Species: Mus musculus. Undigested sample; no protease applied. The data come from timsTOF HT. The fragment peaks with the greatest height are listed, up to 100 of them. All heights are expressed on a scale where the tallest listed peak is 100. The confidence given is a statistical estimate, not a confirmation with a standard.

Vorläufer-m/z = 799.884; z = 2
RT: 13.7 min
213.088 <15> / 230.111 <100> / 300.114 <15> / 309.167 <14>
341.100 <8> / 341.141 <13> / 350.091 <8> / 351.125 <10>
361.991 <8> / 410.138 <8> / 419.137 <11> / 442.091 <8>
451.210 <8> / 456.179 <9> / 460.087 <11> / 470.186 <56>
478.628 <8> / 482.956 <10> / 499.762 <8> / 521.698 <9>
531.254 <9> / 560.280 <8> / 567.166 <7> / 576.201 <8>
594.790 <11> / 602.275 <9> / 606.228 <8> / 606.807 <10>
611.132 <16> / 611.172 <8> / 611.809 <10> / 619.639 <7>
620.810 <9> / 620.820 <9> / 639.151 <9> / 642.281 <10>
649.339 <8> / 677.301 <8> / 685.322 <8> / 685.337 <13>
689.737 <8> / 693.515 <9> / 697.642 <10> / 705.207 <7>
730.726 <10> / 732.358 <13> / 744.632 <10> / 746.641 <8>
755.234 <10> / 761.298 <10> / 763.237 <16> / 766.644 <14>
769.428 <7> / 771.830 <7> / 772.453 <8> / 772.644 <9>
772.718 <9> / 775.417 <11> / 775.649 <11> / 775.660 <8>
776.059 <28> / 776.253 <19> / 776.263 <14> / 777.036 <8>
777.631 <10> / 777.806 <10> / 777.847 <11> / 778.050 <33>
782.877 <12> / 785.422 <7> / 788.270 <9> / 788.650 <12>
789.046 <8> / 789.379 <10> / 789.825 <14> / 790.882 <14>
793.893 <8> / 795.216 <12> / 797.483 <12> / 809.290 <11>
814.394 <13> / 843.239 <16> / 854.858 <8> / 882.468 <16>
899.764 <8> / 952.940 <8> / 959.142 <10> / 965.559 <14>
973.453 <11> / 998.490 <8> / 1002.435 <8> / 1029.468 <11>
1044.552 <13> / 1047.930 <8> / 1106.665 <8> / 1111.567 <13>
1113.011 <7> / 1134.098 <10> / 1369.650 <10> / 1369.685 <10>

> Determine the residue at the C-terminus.
N = asparagine.

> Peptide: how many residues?
16 amino acid residues.

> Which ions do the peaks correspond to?
213.088 b2 | 230.111 y2 | 300.114 b3 | 341.141 y3-18 | 470.186 b5-18 | 499.762 b10^2+ | 606.807 y12^2+ | 611.809 b13-18^2+ | 620.810 b13^2+ | 685.337 b14^2+ | 790.882 parent-18^2+ | 814.394 b8 | 1111.567 y11 | 1369.650 b14

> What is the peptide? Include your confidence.
DPSSTPTKALNGAEPN
Estimated probability: 0.99

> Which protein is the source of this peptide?
Ragulator complex protein LAMTOR1 (Lamtor1, Q9CQ22), residues 24 to 39.